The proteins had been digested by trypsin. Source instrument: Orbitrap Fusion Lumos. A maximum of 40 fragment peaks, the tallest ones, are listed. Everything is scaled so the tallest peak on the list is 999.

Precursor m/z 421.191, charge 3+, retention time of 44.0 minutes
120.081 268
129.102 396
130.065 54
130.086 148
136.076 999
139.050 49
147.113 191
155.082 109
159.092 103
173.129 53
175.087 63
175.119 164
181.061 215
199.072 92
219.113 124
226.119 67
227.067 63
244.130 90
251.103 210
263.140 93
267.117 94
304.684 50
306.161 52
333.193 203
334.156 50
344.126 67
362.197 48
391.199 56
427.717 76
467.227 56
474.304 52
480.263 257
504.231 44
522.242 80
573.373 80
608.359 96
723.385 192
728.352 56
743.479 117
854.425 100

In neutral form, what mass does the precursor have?
A neutral mass of 1260.551 Da follows from (m/z − 1.00728) × 3.

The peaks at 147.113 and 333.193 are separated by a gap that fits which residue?
It works out to 186.080, which fits tryptophan (W) (residue mass 186.079).

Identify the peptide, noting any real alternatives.
DEYMDKFWK (99%)

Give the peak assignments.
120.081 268 Imm-F
129.102 396 y1-H2O
130.065 54 ?
130.086 148 y1-NH3
136.076 999 Imm-Y
139.050 49 ?
147.113 191 y1
155.082 109 ?
159.092 103 Imm-W
173.129 53 ?
175.087 63 ?
175.119 164 ?
181.061 215 ?
199.072 92 ?
219.113 124 ?
226.119 67 ?
227.067 63 b2-H2O
244.130 90 int DK
251.103 210 ?
263.140 93 ?
267.117 94 ?
304.684 50 y4^2+
306.161 52 int FW-CO
333.193 203 y2
334.156 50 int FW
344.126 67 ?
362.197 48 y5^2+
391.199 56 int DKF
427.717 76 y6^2+
467.227 56 ?
474.304 52 ?
480.263 257 y3
504.231 44 ?
522.242 80 int MDKF
573.373 80 ?
608.359 96 y4
723.385 192 y5
728.352 56 ?
743.479 117 ?
854.425 100 y6

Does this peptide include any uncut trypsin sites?
Uncut after K6; total 1.

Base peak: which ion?
m/z: 136.076 | Ion: Imm-Y | Description: the immonium ion of tyrosine